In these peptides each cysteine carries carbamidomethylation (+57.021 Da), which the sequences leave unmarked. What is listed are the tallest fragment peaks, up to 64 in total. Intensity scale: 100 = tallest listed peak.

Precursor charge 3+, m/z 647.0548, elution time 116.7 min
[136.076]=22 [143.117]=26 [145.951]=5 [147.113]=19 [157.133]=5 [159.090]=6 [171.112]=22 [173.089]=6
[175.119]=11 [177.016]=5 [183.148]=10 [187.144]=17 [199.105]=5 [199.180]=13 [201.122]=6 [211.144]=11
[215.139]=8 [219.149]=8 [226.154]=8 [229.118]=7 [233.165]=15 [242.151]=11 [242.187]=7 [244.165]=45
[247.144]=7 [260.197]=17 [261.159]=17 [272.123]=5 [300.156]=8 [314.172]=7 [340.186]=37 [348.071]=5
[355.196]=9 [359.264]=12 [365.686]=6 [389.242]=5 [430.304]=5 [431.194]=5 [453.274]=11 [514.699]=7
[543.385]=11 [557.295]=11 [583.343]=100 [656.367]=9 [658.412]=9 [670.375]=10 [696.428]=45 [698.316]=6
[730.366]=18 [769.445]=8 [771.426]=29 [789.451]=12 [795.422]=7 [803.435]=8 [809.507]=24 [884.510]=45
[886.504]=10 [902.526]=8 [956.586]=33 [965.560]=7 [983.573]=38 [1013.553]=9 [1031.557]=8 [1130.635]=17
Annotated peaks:
- y1 +K, 147.113
- y2 +P, 244.165
- y5 +PLE, 583.343
- y6 +L, 696.428
- y7 +L, 809.507
- y8 +F, 956.586
- b2 +TL, 215.139
- b7, 771.426
- b8 +L, 884.510
- b9 +V, 983.573
- b10 +F, 1130.635
- y2-H2O, 226.154
- y3-H2O, 355.196
- b9-H2O, 965.560
- a2, 187.144
- internal-LP-CO, 183.148
- internal-DL-CO, 201.122
- internal-LP, 211.144
- internal-VF-CO, 219.149
- internal-DL, 229.118
- internal-FL-CO, 233.165
- internal-LK, 242.187
- internal-VF, 247.144
- internal-FL, 261.159
- internal-ADL, 300.156
- internal-PLE, 340.186
Rank 1: TLLKEADLVFLLPLEPK
Certainty: 0.99
PTMs: none
Formula: C93H155N19O25
Precursor mass error: -0.8 ppm
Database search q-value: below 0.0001
Source protein: ABC transporter membrane protein (BATR1942_02655, A0ABM5LUI9)
Location: 78-94
Precursor neutral mass: 1938.143 Da
Order not fixed by the main ion series: T1-L2, L3-D7, P13-E15

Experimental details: The analysed material came from Bacillus atrophaeus ATCC 9372. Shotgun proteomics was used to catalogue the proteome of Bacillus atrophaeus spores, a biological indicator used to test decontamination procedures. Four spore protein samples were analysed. The sample: strain: ATCC 9372; material: spores; extract: SDS-PAGE single band, trypsin digest. Digestion was done with trypsin. Measurements were performed with Q Exactive HF as the instrument.